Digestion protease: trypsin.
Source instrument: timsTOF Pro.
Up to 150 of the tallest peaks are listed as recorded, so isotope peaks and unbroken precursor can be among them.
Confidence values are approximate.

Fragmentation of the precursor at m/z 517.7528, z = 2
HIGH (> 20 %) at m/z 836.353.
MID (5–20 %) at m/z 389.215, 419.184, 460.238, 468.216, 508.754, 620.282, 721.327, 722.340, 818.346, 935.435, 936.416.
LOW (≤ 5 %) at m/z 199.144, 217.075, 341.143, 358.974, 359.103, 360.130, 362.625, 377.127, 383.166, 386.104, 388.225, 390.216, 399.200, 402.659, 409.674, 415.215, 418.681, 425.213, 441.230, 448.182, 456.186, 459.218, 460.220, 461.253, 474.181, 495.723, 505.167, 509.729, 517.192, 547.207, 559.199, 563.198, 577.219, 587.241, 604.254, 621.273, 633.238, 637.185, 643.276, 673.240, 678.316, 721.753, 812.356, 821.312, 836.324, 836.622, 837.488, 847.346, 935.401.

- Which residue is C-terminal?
  Residue: lysine (K).

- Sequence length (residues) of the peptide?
  Length: 11 residues.

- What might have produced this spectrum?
  VVDTC[Carbamidomethyl]AGAGGK
Est. probability: 99%

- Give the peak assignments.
  y5 = 389.215 | y7 = 620.282 | y8 = 721.327 | y9 = 836.353 | y9^2 = 418.681 | y10 = 935.435 | y10^2 = 468.216 | b2 = 199.144 | b4 = 415.215 | y9-18 = 818.346 | y9-18^2 = 409.674 | y10-18^2 = 459.218 | p-18^2 = 508.754 | y5 M+1 = 390.216

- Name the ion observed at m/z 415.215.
  That's b4 at m/z 415.215, in other words the first 4 residues (VVDT), charge 1+.

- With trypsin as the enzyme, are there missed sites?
  Zero.

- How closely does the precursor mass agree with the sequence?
  The m/z should be 517.7504 in theory, so the error is +4.6 ppm.